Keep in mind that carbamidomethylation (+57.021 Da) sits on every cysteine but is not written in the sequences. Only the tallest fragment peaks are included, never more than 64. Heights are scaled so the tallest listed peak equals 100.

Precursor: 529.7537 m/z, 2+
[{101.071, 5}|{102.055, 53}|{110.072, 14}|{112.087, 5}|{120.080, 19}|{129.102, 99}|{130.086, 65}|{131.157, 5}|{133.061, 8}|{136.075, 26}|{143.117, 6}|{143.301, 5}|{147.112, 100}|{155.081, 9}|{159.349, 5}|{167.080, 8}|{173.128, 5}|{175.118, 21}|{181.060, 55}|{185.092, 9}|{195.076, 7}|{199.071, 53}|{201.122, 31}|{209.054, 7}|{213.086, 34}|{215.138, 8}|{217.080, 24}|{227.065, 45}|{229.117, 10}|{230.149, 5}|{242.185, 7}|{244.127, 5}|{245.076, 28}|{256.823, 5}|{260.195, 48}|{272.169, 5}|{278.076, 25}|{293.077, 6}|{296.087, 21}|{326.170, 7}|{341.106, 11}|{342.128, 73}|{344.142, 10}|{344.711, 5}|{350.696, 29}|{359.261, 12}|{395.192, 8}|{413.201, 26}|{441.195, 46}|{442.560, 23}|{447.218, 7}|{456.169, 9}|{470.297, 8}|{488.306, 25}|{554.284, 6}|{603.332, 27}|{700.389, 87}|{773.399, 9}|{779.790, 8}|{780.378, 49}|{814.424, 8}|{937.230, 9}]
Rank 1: EDNPDEVLK
Conf.: 0.99
PTMs: none
Precursor mass error: +0.1 ppm
Matched intensity: 64%
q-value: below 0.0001
Observed mass: 1057.493 Da
Stretches of unproven order: E1-D2
Ions assigned: a(1) = 102.055, y(1)-H2O = 129.102, y(1)-NH3 = 130.086, y(1) = 147.112, int PD-CO = 185.092, int EV-CO = 201.122, int PD = 213.086, a(2) = 217.080, b(2)-H2O = 227.065, int EV = 229.117, y(2)-H2O = 242.185, b(2) = 245.076, y(2) = 260.195, b(3)-H2O = 341.106, int PDE = 342.128, int DEV = 344.142, y(6)++ = 350.696, y(3) = 359.261, int PDEV = 441.195, b(4) = 456.169, y(4)-H2O = 470.297, y(4) = 488.306, y(5) = 603.332, y(6) = 700.389, y(7) = 814.424

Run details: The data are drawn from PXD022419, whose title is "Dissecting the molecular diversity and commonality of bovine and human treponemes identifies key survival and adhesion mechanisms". Proteolysis was carried out with trypsin. Instrument = Q Exactive.